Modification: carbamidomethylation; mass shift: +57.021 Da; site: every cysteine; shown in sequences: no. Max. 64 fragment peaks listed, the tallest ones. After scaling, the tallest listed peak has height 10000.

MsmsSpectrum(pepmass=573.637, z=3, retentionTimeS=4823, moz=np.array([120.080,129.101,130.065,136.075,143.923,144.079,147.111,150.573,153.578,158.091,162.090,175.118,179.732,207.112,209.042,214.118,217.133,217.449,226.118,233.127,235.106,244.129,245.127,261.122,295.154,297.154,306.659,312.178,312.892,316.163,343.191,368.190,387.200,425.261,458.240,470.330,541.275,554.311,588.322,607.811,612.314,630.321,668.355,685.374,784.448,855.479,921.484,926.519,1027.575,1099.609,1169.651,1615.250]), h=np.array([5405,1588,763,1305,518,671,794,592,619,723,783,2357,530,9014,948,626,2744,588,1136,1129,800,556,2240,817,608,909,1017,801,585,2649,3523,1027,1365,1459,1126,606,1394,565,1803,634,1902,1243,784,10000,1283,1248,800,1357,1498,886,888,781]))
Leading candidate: SFPFAAATAAVPYLHR
Match probability: 99%
Also possible: nothing close
PTMs: none | Formula: C82H119N21O20 | Intensity explained: 74% | Cleavages seen: 11 of 15 | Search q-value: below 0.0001 | Protein match: Malto-oligosyltrehalose synthase (NITMOv2_3876, A0A0K2GH20) | Taxon: Nitrospira moscoviensis | Precursor neutral mass: 1717.889 Da | Order not shown by the fragments: S1-F2, P3-A5
Peak identities: 685.374: y5; 207.112: a2; 120.080: imm F; 343.191: y5++; 217.133: int FP-CO; 316.163: int PFA; 175.118: y1; 245.127: int FP; 588.322: y4; 1027.575: y9; 425.261: y3; 387.200: int PFAA; 926.519: y8; 136.075: imm Y; 784.448: y6; 855.479: y7; 226.118: int AAT-H2O; 233.127: int PY-CO; 458.240: int PFAAA; 1169.651: y11; 261.122: int PY; 312.178: y2; 235.106: b2; 668.355: y5-NH3; 158.091: y1-NH3; 214.118: int AAA; 295.154: y2-NH3; 244.129: int AAT

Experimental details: organism=Nitrospira moscoviensis. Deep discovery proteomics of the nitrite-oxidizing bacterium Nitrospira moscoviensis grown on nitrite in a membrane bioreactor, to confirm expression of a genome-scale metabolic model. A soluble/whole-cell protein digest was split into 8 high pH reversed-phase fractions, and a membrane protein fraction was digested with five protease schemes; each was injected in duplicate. Enzymatic digestion was performed using trypsin. The spectra were recorded on Q Exactive.